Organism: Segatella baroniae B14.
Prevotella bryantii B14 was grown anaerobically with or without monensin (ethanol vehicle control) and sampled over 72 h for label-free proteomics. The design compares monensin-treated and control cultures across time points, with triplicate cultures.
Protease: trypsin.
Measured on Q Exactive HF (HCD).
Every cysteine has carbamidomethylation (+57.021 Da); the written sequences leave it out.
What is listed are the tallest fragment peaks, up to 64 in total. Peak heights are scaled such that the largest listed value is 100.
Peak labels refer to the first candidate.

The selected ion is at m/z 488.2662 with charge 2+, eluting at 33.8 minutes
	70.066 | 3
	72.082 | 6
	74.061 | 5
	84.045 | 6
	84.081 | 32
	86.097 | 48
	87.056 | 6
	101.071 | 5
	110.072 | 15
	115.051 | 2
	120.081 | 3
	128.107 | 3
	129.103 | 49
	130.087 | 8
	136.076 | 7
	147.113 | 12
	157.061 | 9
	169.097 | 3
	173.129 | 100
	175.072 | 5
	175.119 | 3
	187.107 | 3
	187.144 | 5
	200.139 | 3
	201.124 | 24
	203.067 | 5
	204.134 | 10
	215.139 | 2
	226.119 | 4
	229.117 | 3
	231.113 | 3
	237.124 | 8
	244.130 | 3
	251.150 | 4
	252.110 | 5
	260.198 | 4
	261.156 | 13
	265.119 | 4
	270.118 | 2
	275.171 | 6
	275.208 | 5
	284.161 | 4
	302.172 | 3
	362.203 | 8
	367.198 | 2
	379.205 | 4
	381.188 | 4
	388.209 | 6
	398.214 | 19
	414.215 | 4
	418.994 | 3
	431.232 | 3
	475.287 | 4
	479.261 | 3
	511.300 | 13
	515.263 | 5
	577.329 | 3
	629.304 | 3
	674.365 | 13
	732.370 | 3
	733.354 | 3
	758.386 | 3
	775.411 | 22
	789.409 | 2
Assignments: Imm-T 74.061, Imm-K-NH3 84.081, Imm-L/I 86.097, Imm-N 87.056, Imm-H 110.072, y1-H2O 129.103, y1-NH3 130.087, Imm-Y 136.076, y1 147.113, a2 173.129, int(LT-CO) 187.144, b2 201.124, int(LT) 215.139, int(TY-CO) 237.124, y2-NH3 244.130, int(LH) 251.150, int(HN) 252.110, y2 261.156, int(TY) 265.119, b3-H2O 284.161, b3 302.172, y6-H2O++ 379.205, y3-NH3 381.188, y6++ 388.209, y3 398.214, int(YLH) 414.215, p-H2O++ 479.261, y4 511.300, int(TYLH) 515.263, y5 674.365, y6-NH3 758.386, y6 775.411
Putative peptide: SLTYLHNK
Match confidence: 99%
Mods: none; Formula: C44H70N12O13; Precursor error: -0.7 ppm; Intensity explained: 78%; Bond coverage: 6 of 7; Protein match: Probable periplasmic serine endoprotease DegP-like (htrA, D8DWJ3); Protein's organism: Segatella baroniae; Stretches of unproven order: S1-L2